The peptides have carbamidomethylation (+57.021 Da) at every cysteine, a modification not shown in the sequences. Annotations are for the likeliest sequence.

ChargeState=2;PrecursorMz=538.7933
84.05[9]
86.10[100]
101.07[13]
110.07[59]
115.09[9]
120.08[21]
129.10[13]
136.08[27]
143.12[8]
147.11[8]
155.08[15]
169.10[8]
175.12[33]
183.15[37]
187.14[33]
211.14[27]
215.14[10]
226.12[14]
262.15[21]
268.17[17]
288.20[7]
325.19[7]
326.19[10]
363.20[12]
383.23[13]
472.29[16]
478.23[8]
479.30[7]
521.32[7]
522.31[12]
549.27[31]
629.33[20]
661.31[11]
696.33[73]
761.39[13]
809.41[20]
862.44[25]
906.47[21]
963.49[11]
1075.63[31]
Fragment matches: 86.10 is imm(L/I), 120.08 is imm(F), 143.12 is a2+, 155.08 is int. GP, 175.12 is y1+, 183.15 is int. PL-CO, 211.14 is int. PL, 262.15 is y2+, 268.17 is b3+, 363.20 is y3+, 478.23 is y4+, 549.27 is y5+, 696.33 is y6+, 809.41 is y7+, 906.47 is y8+, 963.49 is y9+
Best candidate: LGPLFADTSR, probability 90%
Calculated mass: 1075.5662 Da | Precursor error: +5.4 ppm | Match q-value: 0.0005 | Organism: Streptomyces rimosus | Precursor neutral mass: 1075.572 Da

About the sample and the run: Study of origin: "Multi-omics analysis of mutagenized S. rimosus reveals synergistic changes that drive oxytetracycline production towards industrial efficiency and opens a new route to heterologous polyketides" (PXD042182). Species: Streptomyces rimosus subsp. rimosus. Conditions of this sample: material: cells. Digestion enzyme: trypsin. Which instrument? Q Exactive HF. The software merged each recognised isotope cluster into one peak at charge 1.